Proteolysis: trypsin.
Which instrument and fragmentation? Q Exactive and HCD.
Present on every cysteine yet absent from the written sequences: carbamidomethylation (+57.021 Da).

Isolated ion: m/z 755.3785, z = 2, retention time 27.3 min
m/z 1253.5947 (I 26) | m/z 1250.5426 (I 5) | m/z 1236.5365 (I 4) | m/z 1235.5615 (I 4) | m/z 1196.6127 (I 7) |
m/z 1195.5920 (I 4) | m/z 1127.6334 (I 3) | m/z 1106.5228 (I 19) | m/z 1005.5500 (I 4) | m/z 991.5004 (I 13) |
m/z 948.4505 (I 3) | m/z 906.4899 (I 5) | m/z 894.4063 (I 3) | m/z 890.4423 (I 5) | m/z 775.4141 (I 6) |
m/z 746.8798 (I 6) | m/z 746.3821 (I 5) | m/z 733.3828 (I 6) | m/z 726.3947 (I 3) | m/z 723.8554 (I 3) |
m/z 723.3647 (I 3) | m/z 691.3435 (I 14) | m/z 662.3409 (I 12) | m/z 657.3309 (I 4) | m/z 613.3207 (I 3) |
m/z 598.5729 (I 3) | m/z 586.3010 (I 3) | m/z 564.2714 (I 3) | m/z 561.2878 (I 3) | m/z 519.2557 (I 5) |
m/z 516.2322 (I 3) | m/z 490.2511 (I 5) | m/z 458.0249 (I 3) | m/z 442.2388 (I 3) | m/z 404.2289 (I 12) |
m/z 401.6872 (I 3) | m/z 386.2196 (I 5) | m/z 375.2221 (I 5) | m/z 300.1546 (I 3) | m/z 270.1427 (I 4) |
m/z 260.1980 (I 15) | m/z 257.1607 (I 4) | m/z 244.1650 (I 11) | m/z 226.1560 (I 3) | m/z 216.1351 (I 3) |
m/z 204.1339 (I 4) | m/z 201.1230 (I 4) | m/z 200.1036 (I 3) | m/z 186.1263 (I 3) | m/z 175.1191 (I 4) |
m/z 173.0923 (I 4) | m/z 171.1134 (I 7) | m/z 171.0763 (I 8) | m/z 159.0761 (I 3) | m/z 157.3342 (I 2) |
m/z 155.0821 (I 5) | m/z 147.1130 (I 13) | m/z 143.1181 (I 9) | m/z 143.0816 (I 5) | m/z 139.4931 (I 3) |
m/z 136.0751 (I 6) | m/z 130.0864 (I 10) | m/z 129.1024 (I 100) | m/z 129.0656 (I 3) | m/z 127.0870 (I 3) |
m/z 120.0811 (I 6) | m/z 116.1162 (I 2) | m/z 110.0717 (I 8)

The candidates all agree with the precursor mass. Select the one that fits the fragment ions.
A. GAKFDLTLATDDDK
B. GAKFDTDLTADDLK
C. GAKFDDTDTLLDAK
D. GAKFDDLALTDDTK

Choice B, GAKFDTDLTADDLK. How many b and y ions does each candidate match? 10 for A, 17 for B, 10 for C and 9 for D.

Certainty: confident
Peak annotations: Imm-F (120.0811), b2 (129.0656), y1-H2O (129.1024), y1-NH3 (130.0864), y1 (147.1130), int. TA-H2O (155.0821), int. TA (173.0923), b3 (257.1607), y2 (260.1980), y3 (375.2221), b4-H2O (386.2196), b4 (404.2289), y4 (490.2511), b5 (519.2557), y5 (561.2878), y6 (662.3409), y12++ (691.3435), prec-H2O++ (746.3821), prec-H2O++ iso1 (746.8798), y7 (775.4141), y8 (890.4423), y9 (991.5004), y10 (1106.5228), y11-H2O (1235.5615), b12 (1250.5426), y11 (1253.5947)